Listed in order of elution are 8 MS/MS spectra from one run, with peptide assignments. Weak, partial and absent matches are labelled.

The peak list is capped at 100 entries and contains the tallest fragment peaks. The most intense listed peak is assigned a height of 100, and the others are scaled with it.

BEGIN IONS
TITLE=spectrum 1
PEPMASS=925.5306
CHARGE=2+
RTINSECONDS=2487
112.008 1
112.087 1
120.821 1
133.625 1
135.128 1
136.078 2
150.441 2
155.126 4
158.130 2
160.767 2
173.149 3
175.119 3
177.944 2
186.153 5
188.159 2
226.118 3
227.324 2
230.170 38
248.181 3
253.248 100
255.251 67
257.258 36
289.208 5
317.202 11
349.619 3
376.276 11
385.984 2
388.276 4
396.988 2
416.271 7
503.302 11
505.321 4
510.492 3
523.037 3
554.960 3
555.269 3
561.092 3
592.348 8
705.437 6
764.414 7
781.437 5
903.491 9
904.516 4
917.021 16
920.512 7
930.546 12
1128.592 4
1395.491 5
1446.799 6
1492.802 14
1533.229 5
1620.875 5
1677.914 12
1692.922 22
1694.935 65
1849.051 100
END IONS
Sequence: [TMT6plex]-SVSFNRPQLSEK[TMT6plex] - 99%
PTMs: a TMT 6/10/11-plex tag on the N-terminus and a TMT 6/10/11-plex tag on K12 | Backbone bonds with an ion: 9 of 11 | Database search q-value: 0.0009 | Order not fixed by the main ion series: F4-N5, P7-Q8
Matched peaks: y1 at 376.276 | y2 at 505.321 | y3 at 592.348 | y4 at 705.437 | y6 at 930.546 | b1 at 317.202 | b2 at 416.271 | b3 at 503.302 | b5 at 764.414 | b6 at 920.512 | b6-NH3 at 903.491 | b8-NH3 at 1128.592 | a1 at 289.208 | a2 at 388.276 | parent-NH3 2+ at 917.021 | imm R-NH3 at 112.087 | whole tag at 230.170

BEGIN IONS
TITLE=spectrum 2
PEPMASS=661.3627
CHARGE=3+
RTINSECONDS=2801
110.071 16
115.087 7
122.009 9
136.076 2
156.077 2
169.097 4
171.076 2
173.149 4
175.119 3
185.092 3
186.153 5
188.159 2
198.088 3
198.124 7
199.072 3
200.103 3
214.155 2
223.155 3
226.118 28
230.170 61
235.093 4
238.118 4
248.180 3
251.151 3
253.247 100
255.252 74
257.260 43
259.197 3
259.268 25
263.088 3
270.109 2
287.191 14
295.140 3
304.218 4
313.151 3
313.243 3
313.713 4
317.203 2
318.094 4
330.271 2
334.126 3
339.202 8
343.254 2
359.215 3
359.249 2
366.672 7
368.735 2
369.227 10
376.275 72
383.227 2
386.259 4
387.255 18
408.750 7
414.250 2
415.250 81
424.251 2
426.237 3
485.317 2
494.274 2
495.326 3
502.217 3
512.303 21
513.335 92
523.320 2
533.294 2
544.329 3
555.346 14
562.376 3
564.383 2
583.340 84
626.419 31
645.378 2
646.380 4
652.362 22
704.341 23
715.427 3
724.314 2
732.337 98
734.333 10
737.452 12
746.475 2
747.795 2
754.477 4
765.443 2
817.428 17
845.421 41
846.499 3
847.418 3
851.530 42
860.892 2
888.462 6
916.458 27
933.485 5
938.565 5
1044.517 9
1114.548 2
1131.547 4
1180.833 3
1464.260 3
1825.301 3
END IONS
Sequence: [+229.1629]-GQPAC[+45.9877]LAQSPQLHK[+229.1629] - 90%
Matched peaks: y1 at 376.275 | y2 at 513.335 | y3 at 626.419 | y3 2+ at 313.713 | y4 at 754.477 | y5 at 851.530 | y6 at 938.565 | b1 at 287.191 | b2 at 415.250 | b3 at 512.303 | b4 at 583.340 | b5 at 732.337 | b6 at 845.421 | b7 at 916.458 | b8 at 1044.517 | b9 at 1131.547 | y1-NH3 at 359.249 | y2-H2O at 495.326 | y4-NH3 at 737.452 | y4-NH3 2+ at 369.227 | a1 at 259.197 | a2 at 387.255 | a4 at 555.346 | a5 at 704.341 | a6 at 817.428 | a7 at 888.462 | int(PA) at 169.097 | int(SP) at 185.092 | int(QP-CO) at 198.124 | int(AQ) at 200.103 | int(LH-CO) at 223.155 | int(QP) at 226.118 | int(C[+45.9877]L-CO) at 235.093 | int(LH) at 251.151 | int(C[+45.9877]L) at 263.088 | int(QSP-H2O) at 295.140 | int(QSP) at 313.151 | int(PAC[+45.9877]) at 318.094 | int(AC[+45.9877]L) at 334.126 | int(PQL) at 339.202 | int(SPQL) at 426.237 | int(PAC[+45.9877]LA) at 502.217 | imm H at 110.071 | whole tag at 230.170

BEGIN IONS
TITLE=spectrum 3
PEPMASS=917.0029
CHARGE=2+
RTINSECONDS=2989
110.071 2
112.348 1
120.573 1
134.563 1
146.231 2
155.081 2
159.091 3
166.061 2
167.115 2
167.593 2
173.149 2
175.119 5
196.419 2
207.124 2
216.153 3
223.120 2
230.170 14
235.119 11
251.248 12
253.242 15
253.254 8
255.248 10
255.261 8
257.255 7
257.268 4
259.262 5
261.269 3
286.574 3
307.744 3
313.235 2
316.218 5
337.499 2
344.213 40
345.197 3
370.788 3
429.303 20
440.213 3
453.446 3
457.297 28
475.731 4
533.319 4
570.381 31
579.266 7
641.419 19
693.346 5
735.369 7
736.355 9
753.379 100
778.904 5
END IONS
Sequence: [TMT6plex]-NILAPGVADPHGTWR - 90%
PTMs: a TMT 6/10/11-plex tag on the N-terminus | Backbone bonds with an ion: 6 of 14 | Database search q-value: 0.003 | Order not fixed by the main ion series: P5-D9, P10-W14
Matched peaks: y1 at 175.119 | y6 at 753.379 | b1 at 344.213 | b2 at 457.297 | b3 at 570.381 | b4 at 641.419 | y6-H2O at 735.369 | y6-NH3 at 736.355 | a1 at 316.218 | a2 at 429.303 | int(PG) at 155.081 | int(PH-CO) at 207.124 | int(PH) at 235.119 | int(PGVAD) at 440.213 | int(PHGTW) at 579.266 | imm H at 110.071 | imm W at 159.091 | whole tag at 230.170

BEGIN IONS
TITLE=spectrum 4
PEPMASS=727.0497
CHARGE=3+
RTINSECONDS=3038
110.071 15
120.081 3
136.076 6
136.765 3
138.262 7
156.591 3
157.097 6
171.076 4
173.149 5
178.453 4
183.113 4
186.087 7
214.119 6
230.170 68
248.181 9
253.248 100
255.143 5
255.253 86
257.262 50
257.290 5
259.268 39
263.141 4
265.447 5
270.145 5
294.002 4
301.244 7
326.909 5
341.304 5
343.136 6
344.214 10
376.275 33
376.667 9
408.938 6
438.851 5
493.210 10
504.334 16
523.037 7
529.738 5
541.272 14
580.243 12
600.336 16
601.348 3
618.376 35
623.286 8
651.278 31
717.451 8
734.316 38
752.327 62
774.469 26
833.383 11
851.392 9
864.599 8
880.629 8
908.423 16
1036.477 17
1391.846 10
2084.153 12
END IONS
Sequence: [+229.1629]-NC[+45.9877]SATVGQVGNVGVNQK[+229.1629] - 90%
Matched peaks: y1 at 376.275 | y2 at 504.334 | y3 at 618.376 | y4 at 717.451 | y5 at 774.469 | b1 at 344.214 | b2 at 493.210 | b3 at 580.243 | b4 at 651.278 | b5 at 752.327 | b6 at 851.392 | b7 at 908.423 | b8 at 1036.477 | y3-NH3 at 601.348 | b5-H2O at 734.316 | b6-H2O at 833.383 | a4 at 623.286 | whole tag at 230.170

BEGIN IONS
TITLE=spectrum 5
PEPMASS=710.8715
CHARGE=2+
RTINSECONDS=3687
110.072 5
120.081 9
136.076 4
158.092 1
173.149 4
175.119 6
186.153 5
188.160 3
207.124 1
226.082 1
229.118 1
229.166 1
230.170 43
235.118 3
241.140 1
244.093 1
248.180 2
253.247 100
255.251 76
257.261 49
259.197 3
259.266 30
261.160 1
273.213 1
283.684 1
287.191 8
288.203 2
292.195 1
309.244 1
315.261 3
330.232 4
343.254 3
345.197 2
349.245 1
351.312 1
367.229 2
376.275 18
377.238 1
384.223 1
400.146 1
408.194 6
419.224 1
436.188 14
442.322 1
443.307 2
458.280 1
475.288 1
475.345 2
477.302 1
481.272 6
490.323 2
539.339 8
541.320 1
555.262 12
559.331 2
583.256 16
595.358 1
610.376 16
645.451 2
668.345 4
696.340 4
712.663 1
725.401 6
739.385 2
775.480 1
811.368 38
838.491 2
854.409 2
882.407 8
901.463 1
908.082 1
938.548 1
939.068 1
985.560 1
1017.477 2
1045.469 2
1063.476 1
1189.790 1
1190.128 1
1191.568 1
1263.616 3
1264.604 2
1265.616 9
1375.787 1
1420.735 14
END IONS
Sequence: [+229.1629]-GC[+45.9877]FIDAYK[+229.1629] - 90%
Matched peaks: y1 at 376.275 | y2 at 539.339 | y3 at 610.376 | y4 at 725.401 | y5 at 838.491 | y6 at 985.560 | b1 at 287.191 | b2 at 436.188 | b3 at 583.256 | b4 at 696.340 | b5 at 811.368 | b6 at 882.407 | b7 at 1045.469 | a1 at 259.197 | a2 at 408.194 | a3 at 555.262 | a4 at 668.345 | a6 at 854.409 | a7 at 1017.477 | parent at 1420.735 | imm F at 120.081 | imm Y at 136.076 | whole tag at 230.170

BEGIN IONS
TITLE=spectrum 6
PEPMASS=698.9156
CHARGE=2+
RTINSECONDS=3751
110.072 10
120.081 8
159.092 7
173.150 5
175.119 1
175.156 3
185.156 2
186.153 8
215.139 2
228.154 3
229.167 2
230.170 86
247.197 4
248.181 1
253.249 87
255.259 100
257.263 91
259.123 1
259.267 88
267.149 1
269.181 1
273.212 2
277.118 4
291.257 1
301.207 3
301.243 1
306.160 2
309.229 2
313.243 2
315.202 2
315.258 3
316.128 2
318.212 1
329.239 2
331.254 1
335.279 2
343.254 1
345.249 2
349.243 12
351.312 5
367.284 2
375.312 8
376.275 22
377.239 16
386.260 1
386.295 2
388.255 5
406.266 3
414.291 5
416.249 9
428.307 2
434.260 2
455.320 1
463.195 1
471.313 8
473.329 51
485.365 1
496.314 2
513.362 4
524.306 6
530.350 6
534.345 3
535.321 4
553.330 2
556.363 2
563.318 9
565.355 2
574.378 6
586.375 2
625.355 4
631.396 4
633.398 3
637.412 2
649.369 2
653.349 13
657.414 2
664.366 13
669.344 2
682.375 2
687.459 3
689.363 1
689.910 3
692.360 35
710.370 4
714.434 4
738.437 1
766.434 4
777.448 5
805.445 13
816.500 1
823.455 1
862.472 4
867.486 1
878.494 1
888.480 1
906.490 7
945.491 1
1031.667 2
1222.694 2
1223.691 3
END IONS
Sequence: [TMT6plex]-FFEITGPK[TMT6plex] - 65%; or [TMT6plex]-FFEITPGK[TMT6plex] - 5%; or something unlisted - 30%
The order of two neighbouring residues is in doubt.
Matched peaks under the best match: y1 at 376.275 | y2 at 473.329 | y3 at 530.350 | y4 at 631.396 | b1 at 377.239 | b2 at 524.306 | b3 at 653.349 | b4 at 766.434 | b5 at 867.486 | y2-H2O at 455.320 | b6-H2O at 906.490 | a1 at 349.243 | a2 at 496.314 | a3 at 625.355 | a4 at 738.437 | parent-H2O 2+ at 689.910 | imm F at 120.081 | whole tag at 230.170

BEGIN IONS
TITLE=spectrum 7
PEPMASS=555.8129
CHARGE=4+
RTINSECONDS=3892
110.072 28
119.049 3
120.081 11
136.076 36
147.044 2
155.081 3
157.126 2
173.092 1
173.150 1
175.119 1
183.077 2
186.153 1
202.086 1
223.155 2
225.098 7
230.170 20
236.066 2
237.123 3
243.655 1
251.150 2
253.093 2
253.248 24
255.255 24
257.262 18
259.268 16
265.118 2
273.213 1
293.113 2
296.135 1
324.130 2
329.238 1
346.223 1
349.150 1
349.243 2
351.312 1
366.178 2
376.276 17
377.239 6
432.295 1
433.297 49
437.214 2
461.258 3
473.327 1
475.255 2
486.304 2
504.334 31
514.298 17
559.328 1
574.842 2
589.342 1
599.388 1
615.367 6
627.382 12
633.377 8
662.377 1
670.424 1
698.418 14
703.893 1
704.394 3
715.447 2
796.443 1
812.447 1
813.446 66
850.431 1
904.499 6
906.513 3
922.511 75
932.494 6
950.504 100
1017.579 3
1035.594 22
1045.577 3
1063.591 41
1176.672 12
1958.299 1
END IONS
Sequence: [TMT6plex]-FHIADHLLFTYEAGK[TMT6plex] - 99%
PTMs: a TMT 6/10/11-plex tag on the N-terminus and a TMT 6/10/11-plex tag on K15 | Backbone bonds with an ion: 14 of 14 | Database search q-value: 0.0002 | Order not fixed by the main ion series: none
Matched peaks: y1 at 376.276 | y2 at 433.297 | y3 at 504.334 | y4 at 633.377 | y5 at 796.443 | y10 2+ at 704.394 | b1 at 377.239 | b2 at 514.298 | b3 at 627.382 | b4 at 698.418 | b5 at 813.446 | b6 at 950.504 | b7 at 1063.591 | b8 at 1176.672 | b9 2+ at 662.377 | y4-H2O at 615.367 | b6-H2O at 932.494 | b7-H2O at 1045.577 | b10-H2O 2+ at 703.893 | a1 at 349.243 | a2 at 486.304 | a3 at 599.388 | a4 at 670.424 | a6 at 922.511 | a7 at 1035.594 | int(HI-CO) at 223.155 | int(DH-CO) at 225.098 | int(TY-CO) at 237.123 | int(HI) at 251.150 | int(DH) at 253.093 | int(TY) at 265.118 | int(YE) at 293.113 | int(ADH) at 324.130 | int(DHL) at 366.178 | int(HIAD) at 437.214 | imm H at 110.072 | imm F at 120.081 | imm Y at 136.076 | whole tag at 230.170

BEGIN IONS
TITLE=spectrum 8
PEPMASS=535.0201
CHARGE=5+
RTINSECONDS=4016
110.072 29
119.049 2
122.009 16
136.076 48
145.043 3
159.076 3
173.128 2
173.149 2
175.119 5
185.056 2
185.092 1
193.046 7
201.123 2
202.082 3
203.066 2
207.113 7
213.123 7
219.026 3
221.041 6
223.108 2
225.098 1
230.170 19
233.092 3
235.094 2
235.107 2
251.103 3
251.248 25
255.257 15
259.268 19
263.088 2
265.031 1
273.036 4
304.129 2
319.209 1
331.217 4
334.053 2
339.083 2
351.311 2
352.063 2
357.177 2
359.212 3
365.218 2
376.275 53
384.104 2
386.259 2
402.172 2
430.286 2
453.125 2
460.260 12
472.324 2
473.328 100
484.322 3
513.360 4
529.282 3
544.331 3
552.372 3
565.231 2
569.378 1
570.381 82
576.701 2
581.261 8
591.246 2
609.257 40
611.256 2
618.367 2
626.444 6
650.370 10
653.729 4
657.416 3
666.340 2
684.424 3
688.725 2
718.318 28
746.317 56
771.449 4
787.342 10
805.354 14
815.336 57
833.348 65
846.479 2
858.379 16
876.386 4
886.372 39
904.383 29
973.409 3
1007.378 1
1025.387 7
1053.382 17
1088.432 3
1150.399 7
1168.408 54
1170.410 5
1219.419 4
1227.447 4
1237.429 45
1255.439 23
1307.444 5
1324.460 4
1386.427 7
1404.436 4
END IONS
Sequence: [+229.1629]-ETC[+45.9877]HSAC[+45.9877]DSC[+45.9877]IC[+45.9877]AYSNPPK[+229.1629] - 90%
Matched peaks: y1 at 376.275 | y2 at 473.328 | y3 at 570.381 | y4 at 684.424 | y5 at 771.449 | b1 at 359.212 | b2 at 460.260 | b3 at 609.257 | b4 at 746.317 | b5 at 833.348 | b6 at 904.383 | b7 at 1053.382 | b8 at 1168.408 | b9 at 1255.439 | b10 at 1404.436 | y3-H2O at 552.372 | b3-H2O at 591.246 | b5-H2O at 815.336 | b6-H2O at 886.372 | b8-H2O at 1150.399 | b9-H2O at 1237.429 | b10-H2O at 1386.427 | a1 at 331.217 | a3 at 581.261 | a4 at 718.318 | a5 at 805.354 | a6 at 876.386 | a7 at 1025.387 | a9 at 1227.447 | int(SA) at 159.076 | int(DS-H2O) at 185.056 | int(AC[+45.9877]-CO) at 193.046 | int(SN) at 202.082 | int(DS) at 203.066 | int(AY-CO) at 207.113 | int(AC[+45.9877]) at 221.041 | int(YS-CO) at 223.108 | int(HS) at 225.098 | int(YS-H2O) at 233.092 | int(C[+45.9877]I-CO) at 235.094 | int(AY) at 235.107 | int(YS) at 251.103 | int(C[+45.9877]I) at 263.088 | int(C[+45.9877]D) at 265.031 | int(C[+45.9877]DS-H2O) at 334.053 | int(C[+45.9877]DS) at 352.063 | int(C[+45.9877]AY) at 384.104 | imm H at 110.072 | imm Y at 136.076 | whole tag at 230.170

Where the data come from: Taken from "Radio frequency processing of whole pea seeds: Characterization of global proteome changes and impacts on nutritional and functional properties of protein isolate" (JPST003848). Sample species: Lathyrus oleraceus subsp. oleraceus. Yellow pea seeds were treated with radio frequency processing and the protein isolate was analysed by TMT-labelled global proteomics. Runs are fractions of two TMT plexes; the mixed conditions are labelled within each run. Experimental condition: material: seed protein isolate. Digestion enzyme: trypsin. The experiment used Q Exactive as its mass spectrometer.